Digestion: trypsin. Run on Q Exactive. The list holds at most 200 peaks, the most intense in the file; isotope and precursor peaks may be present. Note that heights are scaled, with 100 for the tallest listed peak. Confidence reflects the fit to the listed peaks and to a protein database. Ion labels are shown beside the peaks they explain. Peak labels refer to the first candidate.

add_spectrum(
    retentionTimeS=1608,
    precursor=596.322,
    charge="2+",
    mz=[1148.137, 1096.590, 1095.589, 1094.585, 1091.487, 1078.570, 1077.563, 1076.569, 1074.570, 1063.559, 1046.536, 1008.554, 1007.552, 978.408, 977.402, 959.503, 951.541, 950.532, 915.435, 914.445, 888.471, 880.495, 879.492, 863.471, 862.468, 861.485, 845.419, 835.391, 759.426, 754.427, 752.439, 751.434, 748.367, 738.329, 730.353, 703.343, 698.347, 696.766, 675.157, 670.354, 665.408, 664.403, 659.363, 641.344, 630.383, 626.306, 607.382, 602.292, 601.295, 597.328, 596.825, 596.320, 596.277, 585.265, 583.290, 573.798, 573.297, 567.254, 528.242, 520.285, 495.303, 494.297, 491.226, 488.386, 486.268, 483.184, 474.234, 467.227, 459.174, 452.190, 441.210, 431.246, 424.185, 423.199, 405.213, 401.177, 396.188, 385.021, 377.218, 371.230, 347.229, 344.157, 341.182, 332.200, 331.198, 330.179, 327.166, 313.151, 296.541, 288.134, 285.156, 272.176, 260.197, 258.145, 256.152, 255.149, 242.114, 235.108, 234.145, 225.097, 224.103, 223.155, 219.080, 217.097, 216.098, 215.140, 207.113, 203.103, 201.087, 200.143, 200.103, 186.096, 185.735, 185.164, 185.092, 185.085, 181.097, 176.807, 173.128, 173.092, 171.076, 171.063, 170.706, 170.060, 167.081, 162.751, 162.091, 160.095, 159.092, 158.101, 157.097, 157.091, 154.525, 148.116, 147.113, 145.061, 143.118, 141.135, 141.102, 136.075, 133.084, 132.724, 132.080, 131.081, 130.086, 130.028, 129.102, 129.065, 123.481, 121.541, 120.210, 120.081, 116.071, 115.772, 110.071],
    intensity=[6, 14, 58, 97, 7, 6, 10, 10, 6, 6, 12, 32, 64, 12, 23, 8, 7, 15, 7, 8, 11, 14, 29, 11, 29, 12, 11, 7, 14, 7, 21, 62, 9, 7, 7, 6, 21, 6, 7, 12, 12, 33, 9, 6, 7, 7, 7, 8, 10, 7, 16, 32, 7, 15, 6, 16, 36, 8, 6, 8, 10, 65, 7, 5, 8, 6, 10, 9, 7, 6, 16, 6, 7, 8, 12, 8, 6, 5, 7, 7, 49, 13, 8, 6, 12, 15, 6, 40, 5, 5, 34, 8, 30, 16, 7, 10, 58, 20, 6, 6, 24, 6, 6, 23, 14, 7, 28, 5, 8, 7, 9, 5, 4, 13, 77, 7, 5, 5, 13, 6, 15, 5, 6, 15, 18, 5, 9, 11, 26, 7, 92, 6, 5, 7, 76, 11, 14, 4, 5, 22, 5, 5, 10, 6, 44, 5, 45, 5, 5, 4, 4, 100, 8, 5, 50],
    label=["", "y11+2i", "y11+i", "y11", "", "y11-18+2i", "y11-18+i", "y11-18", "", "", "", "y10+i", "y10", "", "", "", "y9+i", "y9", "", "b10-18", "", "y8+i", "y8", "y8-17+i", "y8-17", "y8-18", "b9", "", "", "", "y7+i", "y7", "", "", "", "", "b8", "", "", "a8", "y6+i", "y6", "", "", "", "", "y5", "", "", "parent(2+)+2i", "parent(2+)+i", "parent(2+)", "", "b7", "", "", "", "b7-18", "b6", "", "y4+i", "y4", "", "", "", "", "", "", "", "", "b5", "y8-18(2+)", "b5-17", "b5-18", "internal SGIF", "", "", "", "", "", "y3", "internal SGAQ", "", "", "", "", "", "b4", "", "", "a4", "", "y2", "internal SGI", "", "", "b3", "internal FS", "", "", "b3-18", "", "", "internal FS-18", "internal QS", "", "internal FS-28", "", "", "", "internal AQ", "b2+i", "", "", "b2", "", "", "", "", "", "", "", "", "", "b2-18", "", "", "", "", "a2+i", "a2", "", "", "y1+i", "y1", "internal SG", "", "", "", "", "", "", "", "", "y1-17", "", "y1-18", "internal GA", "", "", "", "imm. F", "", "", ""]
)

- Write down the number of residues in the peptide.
  12 residues.

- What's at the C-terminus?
  Lysine (K).

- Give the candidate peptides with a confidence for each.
  1. PSGAQSGIFSIK | firm

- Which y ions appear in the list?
  y1, y2, y3, y4, y5, y6, y7, y8, y9, y10 and y11.

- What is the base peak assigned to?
  That's imm. F at m/z 120.081, in other words the immonium ion of phenylalanine.